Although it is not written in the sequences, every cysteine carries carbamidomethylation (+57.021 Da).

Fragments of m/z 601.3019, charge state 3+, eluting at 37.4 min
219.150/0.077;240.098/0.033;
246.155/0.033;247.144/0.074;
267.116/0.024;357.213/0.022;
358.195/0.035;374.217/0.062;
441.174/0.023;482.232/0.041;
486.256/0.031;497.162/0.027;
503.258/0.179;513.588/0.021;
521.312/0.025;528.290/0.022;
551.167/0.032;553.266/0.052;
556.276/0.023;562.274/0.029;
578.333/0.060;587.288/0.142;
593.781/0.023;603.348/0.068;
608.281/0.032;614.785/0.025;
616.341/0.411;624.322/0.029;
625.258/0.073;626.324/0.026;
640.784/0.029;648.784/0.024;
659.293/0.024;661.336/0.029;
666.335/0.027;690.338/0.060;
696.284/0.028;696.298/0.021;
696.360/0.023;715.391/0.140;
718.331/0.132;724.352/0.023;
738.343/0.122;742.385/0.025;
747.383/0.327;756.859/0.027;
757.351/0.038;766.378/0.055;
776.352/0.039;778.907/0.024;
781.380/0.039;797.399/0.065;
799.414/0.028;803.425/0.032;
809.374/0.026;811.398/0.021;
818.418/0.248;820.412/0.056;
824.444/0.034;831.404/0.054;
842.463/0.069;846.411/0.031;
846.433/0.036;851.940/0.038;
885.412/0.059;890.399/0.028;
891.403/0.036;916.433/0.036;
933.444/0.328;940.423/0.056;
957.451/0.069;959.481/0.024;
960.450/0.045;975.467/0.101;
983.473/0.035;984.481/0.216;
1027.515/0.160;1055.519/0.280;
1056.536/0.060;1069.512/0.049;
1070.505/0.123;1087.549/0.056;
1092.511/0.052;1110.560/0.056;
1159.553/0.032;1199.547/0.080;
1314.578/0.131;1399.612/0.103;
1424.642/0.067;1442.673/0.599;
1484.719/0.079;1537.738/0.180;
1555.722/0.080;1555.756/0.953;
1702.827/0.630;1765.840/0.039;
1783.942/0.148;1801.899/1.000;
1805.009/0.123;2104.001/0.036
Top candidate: VFLKDEHDAMLEQAR
Estimated probability: 99%
PTMs: none; Mass error: +0.6 ppm; Neutral mass: 1800.884 Da; Residues the ladder does not order: A14-R15
Fragment annotation:
219.15,a2
246.16,y2
247.14,b2
357.21,int. LKD
374.22,y3
486.26,int. LKDE
497.16,int. DEHD
503.26,y4
593.78,b10++
603.35,b5
616.34,y5
648.78,y11-H2O++
747.38,y6
818.42,y7
933.44,y8
984.48,b8
1027.52,a9
1055.52,b9
1070.51,y9
1199.55,y10
1314.58,y11
1442.67,y12
1537.74,y13-H2O
1555.76,y13
1702.83,y14
1801.90,precursor

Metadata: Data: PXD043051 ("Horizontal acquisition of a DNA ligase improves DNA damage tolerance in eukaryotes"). Source species: Adineta vaga. Sample conditions: material: whole animal soluble protein extract. The protein sample was treated with trypsin for digestion. Spectra were acquired on timsTOF Pro.